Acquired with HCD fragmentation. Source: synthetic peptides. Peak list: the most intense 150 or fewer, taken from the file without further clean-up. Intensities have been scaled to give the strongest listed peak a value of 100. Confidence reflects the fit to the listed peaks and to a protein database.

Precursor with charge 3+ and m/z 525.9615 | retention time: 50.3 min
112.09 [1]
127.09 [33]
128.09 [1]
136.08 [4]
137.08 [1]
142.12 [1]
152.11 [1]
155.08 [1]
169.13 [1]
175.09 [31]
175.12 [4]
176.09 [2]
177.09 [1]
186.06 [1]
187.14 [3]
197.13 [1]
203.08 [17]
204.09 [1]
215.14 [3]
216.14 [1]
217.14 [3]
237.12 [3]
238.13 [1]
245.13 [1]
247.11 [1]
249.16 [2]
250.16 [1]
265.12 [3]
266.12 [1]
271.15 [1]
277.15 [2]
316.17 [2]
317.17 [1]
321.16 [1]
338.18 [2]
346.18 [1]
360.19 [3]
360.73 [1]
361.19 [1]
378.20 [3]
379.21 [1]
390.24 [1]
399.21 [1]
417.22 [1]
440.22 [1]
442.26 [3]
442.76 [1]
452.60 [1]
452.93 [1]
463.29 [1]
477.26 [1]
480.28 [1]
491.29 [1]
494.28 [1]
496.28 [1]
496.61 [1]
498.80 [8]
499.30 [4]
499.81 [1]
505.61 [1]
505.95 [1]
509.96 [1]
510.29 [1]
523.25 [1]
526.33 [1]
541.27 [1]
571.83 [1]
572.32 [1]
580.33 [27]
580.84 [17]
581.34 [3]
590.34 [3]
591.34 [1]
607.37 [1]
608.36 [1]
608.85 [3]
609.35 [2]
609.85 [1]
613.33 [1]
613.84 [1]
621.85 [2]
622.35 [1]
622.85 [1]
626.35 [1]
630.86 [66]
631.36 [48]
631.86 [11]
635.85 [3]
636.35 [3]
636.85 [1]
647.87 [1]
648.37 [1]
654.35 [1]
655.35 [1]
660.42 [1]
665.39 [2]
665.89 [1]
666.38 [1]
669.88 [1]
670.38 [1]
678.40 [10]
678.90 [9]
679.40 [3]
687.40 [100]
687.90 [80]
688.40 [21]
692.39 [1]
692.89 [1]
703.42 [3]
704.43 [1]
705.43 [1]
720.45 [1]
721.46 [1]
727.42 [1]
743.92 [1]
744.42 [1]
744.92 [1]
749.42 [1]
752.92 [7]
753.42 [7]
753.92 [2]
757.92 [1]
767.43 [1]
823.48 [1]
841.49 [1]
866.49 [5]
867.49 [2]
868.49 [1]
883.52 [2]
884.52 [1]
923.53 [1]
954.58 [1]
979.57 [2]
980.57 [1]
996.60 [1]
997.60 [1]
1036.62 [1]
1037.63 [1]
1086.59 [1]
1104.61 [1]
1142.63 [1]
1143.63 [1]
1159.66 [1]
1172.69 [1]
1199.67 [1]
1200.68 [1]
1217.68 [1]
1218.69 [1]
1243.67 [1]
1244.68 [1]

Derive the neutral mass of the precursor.
Applying (m/z − 1.00728) × 3 yields 1574.863 Da.

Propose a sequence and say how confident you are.
AMLTYLYLLRYR
Est. probability: 99%

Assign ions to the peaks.
112.09 imm. R-17
136.08 imm. Y
137.08 imm. Y isotope
175.09 a2
175.12 y1
176.09 a2 isotope
187.14 internal LT-28
197.13 internal LT-18
203.08 b2
204.09 b2 isotope
215.14 internal LT
216.14 internal LT isotope
217.14 internal ML-28
237.12 internal TY-28
238.13 internal TY-28 isotope
245.13 internal ML
247.11 internal TY-18
249.16 internal YL-28
250.16 internal YL-28 isotope
265.12 internal TY
266.12 internal TY isotope
277.15 internal YL
316.17 b3
317.17 b3 isotope
321.16 y2-17
338.18 y2
346.18 internal MLT
360.19 internal LTY-18
360.73 y5^2+
361.19 internal LTY-18 isotope
378.20 internal LTY
379.21 internal LTY isotope
390.24 internal LYL
399.21 b4-18
417.22 b4
442.26 y6^2+
442.76 y6^2+ isotope
477.26 y3-17
491.29 internal LTYL
494.28 y3
498.80 y7^2+
499.30 y7^2+ isotope
499.81 y7^2+ 2nd isotope
541.27 internal TYLY
571.83 y8-17^2+
580.33 y8^2+
580.84 y8^2+ isotope
581.34 y8^2+ 2nd isotope
590.34 y4-17
591.34 y4-17 isotope
607.37 y4
621.85 y9-18^2+
622.35 y9-18^2+ isotope
622.85 y9-18^2+ 2nd isotope
630.86 y9^2+
631.36 y9^2+ isotope
631.86 y9^2+ 2nd isotope
678.40 y10-18^2+
678.90 y10-18^2+ isotope
679.40 y10-18^2+ 2nd isotope
687.40 y10^2+
687.90 y10^2+ isotope
688.40 y10^2+ 2nd isotope
703.42 y5-17
704.43 y5-17 isotope
705.43 y5-17 2nd isotope
720.45 y5
721.46 y5 isotope
743.92 y11-18^2+
744.42 y11-18^2+ isotope
744.92 y11-18^2+ 2nd isotope
752.92 y11^2+
753.42 y11^2+ isotope
753.92 y11^2+ 2nd isotope
866.49 y6-17
867.49 y6-17 isotope
868.49 y6-17 2nd isotope
883.52 y6
884.52 y6 isotope
979.57 y7-17
980.57 y7-17 isotope
996.60 y7
997.60 y7 isotope
1142.63 y8-17
1143.63 y8-17 isotope
1159.66 y8
1243.67 y9-17
1244.68 y9-17 isotope

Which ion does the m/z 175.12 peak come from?
The identity of the m/z 175.12 peak is y1: the last residue (R), charge 1+.

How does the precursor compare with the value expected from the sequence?
The expected m/z is 525.9620, making the error -1.0 ppm.

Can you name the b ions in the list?
b2, b3 and b4.

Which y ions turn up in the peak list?
y1, y2, y3, y4, y5, y6, y7, y8, y9, y10 and y11.